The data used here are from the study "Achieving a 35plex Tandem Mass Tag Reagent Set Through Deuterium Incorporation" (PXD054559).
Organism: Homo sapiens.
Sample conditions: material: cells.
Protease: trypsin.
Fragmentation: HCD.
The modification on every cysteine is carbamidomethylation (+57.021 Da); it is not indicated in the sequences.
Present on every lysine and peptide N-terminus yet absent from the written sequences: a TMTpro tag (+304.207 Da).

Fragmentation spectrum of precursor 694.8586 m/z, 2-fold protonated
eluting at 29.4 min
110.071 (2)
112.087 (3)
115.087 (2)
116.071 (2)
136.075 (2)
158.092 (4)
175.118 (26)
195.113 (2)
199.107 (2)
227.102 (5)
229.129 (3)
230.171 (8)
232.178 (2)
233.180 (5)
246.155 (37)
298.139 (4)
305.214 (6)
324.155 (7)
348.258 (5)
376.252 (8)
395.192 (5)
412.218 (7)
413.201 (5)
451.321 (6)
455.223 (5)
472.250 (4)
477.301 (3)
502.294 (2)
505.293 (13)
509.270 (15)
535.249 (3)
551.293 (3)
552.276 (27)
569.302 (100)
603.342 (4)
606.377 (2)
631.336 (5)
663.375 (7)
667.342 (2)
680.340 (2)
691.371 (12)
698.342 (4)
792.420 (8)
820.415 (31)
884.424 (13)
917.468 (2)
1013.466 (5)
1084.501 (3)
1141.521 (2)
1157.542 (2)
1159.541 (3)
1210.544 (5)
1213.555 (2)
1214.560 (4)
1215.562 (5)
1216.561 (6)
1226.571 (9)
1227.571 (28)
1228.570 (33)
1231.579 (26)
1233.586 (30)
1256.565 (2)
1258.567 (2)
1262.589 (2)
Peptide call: AEWEPPEAR
Confidence in the match: near certain
Alternatives: none close
Molecular formula: C56[13C]7H94N14[15N]2O19; Monoisotopic mass: 1387.7057 Da; Mass error: -2.2 ppm; Backbone bonds with an ion: 7 of 8; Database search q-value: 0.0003; Taxon: Homo sapiens; Order not shown by the fragments: P6-E7
Peak identities:
112.087: R-NH3 immonium
158.092: y1-NH3+
175.118: y1+
195.113: PP internal
199.107: EP-CO internal
227.102: EP internal
229.129: y2-NH3+
246.155: y2+
298.139: PEA internal
305.214: cleaved tag
324.155: EPP internal
348.258: a1+
376.252: b1+
395.192: PPEA internal
455.223: y4-NH3+
472.250: y4+
477.301: a2+
505.293: b2+
551.293: y5-H2O+
552.276: y5-NH3+
569.302: y5+
663.375: a3+
680.340: y6-H2O+
691.371: b3+
698.342: y6+
792.420: a4+
820.415: b4+
884.424: y7+
917.468: b5+
1013.466: y8+